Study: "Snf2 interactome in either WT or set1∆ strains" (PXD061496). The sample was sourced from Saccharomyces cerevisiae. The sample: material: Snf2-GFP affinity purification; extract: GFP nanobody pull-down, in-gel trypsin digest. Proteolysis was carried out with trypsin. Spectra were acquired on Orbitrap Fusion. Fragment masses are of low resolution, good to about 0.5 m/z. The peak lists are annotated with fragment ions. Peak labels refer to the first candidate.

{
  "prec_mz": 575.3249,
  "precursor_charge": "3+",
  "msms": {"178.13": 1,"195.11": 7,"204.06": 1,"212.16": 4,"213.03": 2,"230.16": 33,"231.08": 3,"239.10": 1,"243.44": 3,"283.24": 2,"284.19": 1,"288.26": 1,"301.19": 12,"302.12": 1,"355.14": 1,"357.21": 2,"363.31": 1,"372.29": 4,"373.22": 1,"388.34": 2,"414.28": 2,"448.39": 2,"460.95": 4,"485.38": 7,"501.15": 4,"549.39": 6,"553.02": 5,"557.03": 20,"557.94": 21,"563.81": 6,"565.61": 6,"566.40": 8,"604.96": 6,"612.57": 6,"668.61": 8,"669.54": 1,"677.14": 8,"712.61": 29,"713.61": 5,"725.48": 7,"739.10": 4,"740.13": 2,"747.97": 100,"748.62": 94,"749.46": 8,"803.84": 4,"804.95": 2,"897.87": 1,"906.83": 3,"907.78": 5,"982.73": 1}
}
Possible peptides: unidentified